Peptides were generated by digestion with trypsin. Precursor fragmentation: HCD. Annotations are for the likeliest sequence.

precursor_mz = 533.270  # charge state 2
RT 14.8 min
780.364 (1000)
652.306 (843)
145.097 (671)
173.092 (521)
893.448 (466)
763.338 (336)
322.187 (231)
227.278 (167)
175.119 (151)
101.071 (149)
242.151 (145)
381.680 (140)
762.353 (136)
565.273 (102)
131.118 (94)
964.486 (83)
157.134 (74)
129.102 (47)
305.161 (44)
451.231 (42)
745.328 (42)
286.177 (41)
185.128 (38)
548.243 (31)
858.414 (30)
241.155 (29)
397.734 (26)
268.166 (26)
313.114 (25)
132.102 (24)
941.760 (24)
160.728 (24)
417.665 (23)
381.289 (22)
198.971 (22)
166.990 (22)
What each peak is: 175.119 y1 +R, 322.187 y2 +F, 451.231 y3 +E, 565.273 y4 +N, 652.306 y5 +S, 780.364 y6 +Q, 893.448 y7 +I, 964.486 y8 +A, 173.092 b2 +TA, 286.177 b3 +I, 305.161 y2-NH3, 548.243 y4-NH3, 762.353 y6-H2O, 763.338 y6-NH3, 381.680 y6-H2O²⁺, 268.166 b3-H2O, 145.097 a2, 157.134 internal-AI-CO, 185.128 internal-AI, 242.151 internal-IQ, 101.071 immonium Q
ID: TAIQSNEFR (0.99)
Molecular formula: C45H72N14O16 | Intensity explained: 89% | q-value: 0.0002 | Observed mass: 1064.525 Da | Termini: one end was not made by the enzyme | Order not fixed by the main ion series: none